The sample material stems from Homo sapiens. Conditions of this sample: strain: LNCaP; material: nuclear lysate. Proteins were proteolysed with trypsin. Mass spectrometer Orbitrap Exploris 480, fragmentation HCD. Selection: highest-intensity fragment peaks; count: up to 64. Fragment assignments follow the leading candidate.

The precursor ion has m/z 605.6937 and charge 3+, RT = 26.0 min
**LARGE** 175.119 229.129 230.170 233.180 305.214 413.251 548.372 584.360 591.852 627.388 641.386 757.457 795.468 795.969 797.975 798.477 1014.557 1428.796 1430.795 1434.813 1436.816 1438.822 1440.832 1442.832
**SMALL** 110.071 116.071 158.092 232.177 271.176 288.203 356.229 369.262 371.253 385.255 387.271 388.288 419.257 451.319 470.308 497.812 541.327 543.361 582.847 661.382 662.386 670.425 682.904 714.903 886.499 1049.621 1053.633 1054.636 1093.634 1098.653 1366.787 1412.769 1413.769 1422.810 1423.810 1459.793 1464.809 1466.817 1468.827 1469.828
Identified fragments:
158.092  y1-17
175.119  y1
271.176  y2-17
288.203  y2
305.214  cleaved tag
369.262  b1^2+
387.271  y3
470.308  y4-64
497.812  b3^2+
541.327  b4^2+
582.847  b5-18^2+
584.360  precursor-64^3+
591.852  b5^2+
641.386  b6^2+
670.425  y6-64
714.903  b7^2+
757.457  y7-64
886.499  y8-64
1014.557  y9-64
1428.796  b7
Ranking:
#1 [TMTpro]-K[TMTpro]QESTVM[Oxidation]VLR - almost certain, 99%
Modifications: a TMTpro tag on the N-terminus, a TMTpro tag on K1 and oxidation on M7
Mass error: +0.6 ppm
Explained intensity: 31%
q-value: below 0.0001
Neutral mass: 1814.059 Da